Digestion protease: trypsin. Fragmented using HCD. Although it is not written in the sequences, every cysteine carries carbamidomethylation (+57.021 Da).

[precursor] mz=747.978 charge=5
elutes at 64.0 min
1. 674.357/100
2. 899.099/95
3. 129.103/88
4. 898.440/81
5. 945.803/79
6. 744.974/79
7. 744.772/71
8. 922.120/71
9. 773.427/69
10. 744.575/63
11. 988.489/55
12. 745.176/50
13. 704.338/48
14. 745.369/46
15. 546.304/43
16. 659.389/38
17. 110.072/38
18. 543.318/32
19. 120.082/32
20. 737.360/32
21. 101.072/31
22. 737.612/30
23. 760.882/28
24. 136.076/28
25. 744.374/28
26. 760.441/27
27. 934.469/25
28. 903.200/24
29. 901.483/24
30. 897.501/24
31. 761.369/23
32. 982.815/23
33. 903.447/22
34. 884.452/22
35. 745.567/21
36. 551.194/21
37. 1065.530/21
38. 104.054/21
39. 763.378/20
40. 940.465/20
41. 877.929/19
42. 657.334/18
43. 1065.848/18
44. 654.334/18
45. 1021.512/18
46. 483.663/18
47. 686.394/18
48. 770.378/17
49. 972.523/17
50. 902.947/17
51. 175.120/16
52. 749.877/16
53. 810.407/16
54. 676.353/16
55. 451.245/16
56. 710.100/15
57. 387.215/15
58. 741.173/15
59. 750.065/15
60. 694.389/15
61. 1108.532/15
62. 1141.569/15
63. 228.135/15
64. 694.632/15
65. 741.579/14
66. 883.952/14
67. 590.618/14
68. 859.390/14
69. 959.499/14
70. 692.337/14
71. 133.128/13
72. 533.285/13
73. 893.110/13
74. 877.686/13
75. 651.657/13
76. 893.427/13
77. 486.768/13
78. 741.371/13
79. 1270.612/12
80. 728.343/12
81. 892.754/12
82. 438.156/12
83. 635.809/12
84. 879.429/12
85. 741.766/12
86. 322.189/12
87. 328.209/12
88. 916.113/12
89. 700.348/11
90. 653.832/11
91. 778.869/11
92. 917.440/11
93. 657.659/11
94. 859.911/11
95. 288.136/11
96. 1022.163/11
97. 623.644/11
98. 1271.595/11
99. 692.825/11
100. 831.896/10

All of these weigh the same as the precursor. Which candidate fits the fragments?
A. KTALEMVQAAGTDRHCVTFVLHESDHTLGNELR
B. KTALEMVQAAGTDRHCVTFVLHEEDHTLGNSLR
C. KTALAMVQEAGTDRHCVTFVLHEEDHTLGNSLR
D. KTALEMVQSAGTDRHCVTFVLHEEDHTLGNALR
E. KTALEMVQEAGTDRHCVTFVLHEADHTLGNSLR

B

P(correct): 0.99
Ion assignments: Q immonium 101.072, M immonium 104.054, H immonium 110.072, F immonium 120.082, y1 175.120, internal-VQ 228.135, b7^2 387.215, b8^2 451.245, b9^2 486.768, b5 543.318, y5 546.304, b16^3 590.618, b17^3 623.644, y11^2 635.809, b18^3 657.334, y6 659.389, b6 674.357, y12^2 704.338, prec-H2O^5 744.374, prec-NH3^5 744.575, prec-NH3^5 isotope 744.772, prec-NH3^5 2nd isotope 744.974, prec-NH3^5 3rd isotope 745.176, y7 760.441, y13^2 760.882, b7 773.427, y14^2 810.407, y22^3 879.429, y15^2 883.952, b8-NH3 884.452, y8 897.501, y23^3 898.440, b8 901.483, y24^3 922.120, y16^2 934.469, y25^3 945.803, b9 972.523, y26^3 988.489, y27^3 1021.512, y10 1141.569, y11 1270.612